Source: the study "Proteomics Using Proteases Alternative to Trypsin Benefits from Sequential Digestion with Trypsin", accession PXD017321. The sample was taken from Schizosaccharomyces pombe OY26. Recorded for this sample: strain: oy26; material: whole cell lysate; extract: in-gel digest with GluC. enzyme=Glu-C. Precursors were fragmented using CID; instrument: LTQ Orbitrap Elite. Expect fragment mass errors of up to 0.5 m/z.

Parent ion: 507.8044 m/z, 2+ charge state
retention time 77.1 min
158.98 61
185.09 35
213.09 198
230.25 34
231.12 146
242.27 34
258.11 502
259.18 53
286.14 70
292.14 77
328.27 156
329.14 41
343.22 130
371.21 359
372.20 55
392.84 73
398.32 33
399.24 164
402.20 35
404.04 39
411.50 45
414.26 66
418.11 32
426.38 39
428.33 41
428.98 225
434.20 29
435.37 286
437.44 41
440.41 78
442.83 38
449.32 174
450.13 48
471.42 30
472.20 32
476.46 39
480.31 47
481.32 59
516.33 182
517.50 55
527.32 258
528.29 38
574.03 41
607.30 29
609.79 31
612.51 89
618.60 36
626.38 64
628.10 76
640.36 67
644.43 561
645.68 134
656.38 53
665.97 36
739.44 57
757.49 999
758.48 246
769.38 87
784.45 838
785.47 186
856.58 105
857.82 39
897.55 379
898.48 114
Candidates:
* TGVIKPGMIV [very high, 99%]
Molecular formula: C46H83N11O12S
Calculated mass: 1013.5943 Da
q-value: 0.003
Peptide ends: one end was not made by the enzyme
Peaks accounted for:
213.09 y2-H2O
230.25 a3
231.12 y2
258.11 b3
343.22 a4
371.21 b4
372.20 b4 isotope
428.98 y8++
449.32 b9++
481.32 b5-H2O
516.33 y5
517.50 y5 isotope
626.38 y6-H2O
644.43 y6
739.44 y7-H2O
757.49 y7
758.48 y7 isotope
784.45 b8
785.47 b8 isotope
856.58 y8
897.55 b9
898.48 b9 isotope